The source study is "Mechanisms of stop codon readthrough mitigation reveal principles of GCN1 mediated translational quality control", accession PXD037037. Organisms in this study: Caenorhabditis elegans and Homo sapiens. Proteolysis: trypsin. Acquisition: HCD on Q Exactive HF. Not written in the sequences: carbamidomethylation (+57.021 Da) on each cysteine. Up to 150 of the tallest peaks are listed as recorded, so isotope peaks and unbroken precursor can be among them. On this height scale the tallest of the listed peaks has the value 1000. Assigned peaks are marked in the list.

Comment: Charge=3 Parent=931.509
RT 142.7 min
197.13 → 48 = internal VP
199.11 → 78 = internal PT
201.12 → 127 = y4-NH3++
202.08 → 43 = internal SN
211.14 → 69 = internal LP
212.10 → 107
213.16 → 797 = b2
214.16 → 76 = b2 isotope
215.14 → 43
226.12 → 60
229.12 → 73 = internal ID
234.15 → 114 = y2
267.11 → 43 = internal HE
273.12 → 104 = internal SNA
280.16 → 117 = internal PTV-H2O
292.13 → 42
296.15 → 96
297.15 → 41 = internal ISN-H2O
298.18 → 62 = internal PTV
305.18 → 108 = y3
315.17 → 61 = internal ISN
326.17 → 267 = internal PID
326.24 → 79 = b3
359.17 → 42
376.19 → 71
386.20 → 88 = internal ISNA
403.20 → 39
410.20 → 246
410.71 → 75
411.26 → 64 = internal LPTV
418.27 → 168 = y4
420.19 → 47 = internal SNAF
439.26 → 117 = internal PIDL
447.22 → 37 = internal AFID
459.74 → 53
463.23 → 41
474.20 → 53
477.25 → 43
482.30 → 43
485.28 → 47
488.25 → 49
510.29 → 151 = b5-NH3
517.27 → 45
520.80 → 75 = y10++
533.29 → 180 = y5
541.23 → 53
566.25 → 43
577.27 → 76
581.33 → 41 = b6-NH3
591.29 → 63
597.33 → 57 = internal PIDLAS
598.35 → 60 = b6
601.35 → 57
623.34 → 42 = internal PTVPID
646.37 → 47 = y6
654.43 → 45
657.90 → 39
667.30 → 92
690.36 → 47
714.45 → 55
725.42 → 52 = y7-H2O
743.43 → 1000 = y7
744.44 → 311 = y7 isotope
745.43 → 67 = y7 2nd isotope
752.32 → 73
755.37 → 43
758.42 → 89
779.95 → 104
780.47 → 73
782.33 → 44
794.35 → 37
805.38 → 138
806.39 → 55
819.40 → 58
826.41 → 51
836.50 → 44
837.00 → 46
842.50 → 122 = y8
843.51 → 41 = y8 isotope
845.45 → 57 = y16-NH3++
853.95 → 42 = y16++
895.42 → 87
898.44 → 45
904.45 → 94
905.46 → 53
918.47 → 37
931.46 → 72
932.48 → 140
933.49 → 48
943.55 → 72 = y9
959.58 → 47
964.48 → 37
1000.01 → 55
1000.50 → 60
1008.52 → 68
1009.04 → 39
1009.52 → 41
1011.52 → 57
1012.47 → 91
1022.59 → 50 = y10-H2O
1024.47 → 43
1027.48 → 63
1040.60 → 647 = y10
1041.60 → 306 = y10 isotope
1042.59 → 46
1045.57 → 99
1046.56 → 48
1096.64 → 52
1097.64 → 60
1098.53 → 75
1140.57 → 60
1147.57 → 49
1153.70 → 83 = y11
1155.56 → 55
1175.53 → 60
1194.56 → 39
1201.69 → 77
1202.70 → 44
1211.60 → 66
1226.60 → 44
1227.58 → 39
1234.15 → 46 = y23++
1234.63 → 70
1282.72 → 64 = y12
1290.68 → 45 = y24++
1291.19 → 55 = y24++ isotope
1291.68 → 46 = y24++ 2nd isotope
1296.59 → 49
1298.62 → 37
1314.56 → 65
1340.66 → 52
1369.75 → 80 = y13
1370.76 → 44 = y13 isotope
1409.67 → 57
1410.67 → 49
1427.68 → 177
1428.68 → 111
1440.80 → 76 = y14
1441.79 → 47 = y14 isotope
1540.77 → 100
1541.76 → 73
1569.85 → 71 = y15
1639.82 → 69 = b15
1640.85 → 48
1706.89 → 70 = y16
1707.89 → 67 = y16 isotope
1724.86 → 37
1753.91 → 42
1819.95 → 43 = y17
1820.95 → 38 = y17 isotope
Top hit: IVISNAFIDLHEASELPTVPIDLASK
Match probability: 99%
Formula: C127H206N30O40 | Bond coverage: 19 of 25 | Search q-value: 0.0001 | Precursor neutral mass: 2791.505 Da | Order taken from the database: I1-V2, S4-A6, F7-D9, S25-K26